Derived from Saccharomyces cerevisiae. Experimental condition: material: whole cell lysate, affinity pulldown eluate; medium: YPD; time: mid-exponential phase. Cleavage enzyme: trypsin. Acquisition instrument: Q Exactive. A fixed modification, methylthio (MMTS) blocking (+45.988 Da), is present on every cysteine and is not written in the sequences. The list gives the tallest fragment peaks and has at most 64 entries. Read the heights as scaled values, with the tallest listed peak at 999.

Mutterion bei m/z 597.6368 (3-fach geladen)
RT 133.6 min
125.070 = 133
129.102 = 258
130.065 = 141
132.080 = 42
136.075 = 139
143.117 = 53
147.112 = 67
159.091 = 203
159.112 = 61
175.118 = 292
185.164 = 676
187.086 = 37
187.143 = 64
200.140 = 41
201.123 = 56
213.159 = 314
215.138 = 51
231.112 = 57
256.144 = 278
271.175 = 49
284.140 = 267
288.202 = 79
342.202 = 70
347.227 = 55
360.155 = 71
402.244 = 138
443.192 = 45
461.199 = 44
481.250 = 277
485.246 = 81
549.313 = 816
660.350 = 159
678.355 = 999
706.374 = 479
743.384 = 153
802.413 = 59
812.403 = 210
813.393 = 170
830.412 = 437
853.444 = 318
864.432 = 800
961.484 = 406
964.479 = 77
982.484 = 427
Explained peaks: 678.355 y5+, 549.313 y4+, 864.432 y6+, 830.412 b8+, 961.484 y7+, 175.118 y1+, 256.144 internal-PW-CO, 481.250 y7++, 284.140 internal-PW, 812.403 b8-H2O+, 159.091 imm. W, 813.393 b8-NH3+, 660.350 y5-H2O+, 743.384 b7+, 402.244 y3+, 288.202 y2+, 802.413 a8+, 271.175 y2-NH3+
Candidates, best first:
- KLWGNSGSPWEFNLR | confident
Monoisotopic mass: 1789.8900 Da
Matched intensity: 60%
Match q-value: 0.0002
From protein: Midasin (MDN1, Q12019)
Taxon: Saccharomyces cerevisiae
Precursor neutral mass: 1789.889 Da
Residues whose order the peaks leave open: K1-G7